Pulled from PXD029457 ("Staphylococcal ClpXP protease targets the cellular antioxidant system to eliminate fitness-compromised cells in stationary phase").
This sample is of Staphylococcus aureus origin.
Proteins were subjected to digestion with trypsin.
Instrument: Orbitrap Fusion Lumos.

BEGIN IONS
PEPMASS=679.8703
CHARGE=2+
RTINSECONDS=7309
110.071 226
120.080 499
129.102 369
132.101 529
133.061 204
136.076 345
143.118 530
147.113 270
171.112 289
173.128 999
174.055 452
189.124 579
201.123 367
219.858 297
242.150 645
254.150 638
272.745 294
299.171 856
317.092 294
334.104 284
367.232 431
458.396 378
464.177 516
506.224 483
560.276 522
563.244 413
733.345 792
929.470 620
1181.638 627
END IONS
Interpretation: LGGYDAVGPVLQGL
Match probability: 0.90
Formula: C62H99N15O19
Error: +1.4 ppm
Share of listed intensity explained: 44%
Backbone bonds with an ion: 6 of 13
Protein match: Phosphate acetyltransferase (pta, P65862)
Taxon: Staphylococcus aureus
Observed mass: 1357.726 Da
Peptide ends: one end was not made by the enzyme
Order not fixed by the main ion series: L1-G2, G3-D5, A6-G8, P9-V10, L11-Q12
Annotation: 299.17 = y3-H2O, 733.35 = b8, 254.15 = VGP internal, 929.47 = b10, 189.12 = y2, 143.12 = a2, 132.10 = y1, 506.22 = b5, 367.23 = GPVL internal, 136.08 = immonium Y, 171.11 = b2